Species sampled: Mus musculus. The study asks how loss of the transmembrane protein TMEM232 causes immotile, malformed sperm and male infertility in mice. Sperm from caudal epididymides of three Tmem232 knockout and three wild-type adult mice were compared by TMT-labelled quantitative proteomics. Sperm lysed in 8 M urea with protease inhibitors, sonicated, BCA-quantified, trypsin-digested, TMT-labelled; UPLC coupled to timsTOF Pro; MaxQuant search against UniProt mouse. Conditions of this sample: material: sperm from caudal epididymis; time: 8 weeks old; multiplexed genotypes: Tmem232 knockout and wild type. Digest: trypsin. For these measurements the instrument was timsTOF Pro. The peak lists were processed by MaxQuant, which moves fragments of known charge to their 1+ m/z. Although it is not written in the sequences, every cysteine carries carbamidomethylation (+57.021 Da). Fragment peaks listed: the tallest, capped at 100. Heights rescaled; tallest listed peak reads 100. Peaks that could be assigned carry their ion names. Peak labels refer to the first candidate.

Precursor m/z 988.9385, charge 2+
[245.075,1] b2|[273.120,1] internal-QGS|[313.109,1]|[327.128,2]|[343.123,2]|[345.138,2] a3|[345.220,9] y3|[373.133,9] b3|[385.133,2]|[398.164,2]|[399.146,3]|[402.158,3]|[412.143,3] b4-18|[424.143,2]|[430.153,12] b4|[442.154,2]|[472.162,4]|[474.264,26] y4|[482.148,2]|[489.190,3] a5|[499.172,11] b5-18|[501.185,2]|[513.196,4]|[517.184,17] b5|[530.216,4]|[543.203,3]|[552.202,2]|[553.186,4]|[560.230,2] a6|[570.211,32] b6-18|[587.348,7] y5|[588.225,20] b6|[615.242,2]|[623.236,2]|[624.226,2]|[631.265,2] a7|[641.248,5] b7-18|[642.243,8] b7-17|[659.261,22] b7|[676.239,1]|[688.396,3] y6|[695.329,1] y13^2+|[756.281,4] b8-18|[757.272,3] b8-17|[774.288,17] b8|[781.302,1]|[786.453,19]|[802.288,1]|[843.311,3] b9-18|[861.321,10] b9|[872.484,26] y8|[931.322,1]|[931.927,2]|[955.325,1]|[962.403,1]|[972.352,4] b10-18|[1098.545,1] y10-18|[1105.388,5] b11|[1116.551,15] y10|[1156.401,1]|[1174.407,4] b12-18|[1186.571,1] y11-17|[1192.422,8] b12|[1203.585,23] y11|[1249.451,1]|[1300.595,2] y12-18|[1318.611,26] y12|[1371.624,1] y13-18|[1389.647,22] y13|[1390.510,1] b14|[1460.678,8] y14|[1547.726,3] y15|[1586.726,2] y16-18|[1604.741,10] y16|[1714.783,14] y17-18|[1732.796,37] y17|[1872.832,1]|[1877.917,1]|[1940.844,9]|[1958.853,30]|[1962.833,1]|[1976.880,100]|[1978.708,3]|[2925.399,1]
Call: DEQGSAADSEDSPTIEAVR, 0.99
Monoisotopic mass: 1975.8607 Da; Explained intensity: 66%; Cleavages seen: 14 of 18; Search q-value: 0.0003; Source protein: Delta-aminolevulinic acid dehydratase (Alad, P10518); Position in protein: 88-106